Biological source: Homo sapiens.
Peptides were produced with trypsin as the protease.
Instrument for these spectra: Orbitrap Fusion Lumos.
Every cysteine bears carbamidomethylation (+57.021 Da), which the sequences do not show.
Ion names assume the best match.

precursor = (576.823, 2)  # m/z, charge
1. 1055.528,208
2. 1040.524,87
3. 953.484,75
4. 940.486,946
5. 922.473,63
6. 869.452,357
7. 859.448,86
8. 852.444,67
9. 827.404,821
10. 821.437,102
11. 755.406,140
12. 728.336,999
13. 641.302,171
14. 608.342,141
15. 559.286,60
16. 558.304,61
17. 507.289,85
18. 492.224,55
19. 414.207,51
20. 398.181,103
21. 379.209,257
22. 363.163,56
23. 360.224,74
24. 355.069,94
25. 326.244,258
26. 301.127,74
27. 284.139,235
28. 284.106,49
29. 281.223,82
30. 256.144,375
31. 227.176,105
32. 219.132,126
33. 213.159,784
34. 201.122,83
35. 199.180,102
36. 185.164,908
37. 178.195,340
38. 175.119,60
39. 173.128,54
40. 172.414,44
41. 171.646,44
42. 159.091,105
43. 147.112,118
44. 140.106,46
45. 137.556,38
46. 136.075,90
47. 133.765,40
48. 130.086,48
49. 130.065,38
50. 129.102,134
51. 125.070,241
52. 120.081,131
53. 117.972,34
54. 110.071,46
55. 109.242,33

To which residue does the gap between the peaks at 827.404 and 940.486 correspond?
The step is 113.082; leucine or isoleucine (L/I) has residue mass 113.084 and matches it.

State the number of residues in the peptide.
10 residues in total.

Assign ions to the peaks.
175.119 y1 +R
379.209 y3 +GF
641.302 y5 +FD
728.336 y6 +S
827.404 y7 +V
414.207 y7 2+
940.486 y8 +L
213.159 b2 +VL
326.244 b3 +L
922.473 y8-H2O
185.164 a2
199.180 int. LL-CO
227.176 int. LL
120.081 imm. F

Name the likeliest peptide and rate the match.
VLLVSFDGFR
Reliability: 0.99

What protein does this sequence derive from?
Ectonucleotide pyrophosphatase/phosphodiesterase family member 5 (ENPP5, Q9UJA9), residues 30 to 39.

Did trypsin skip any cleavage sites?
Missed sites: 0.

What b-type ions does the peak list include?
b2 and b3.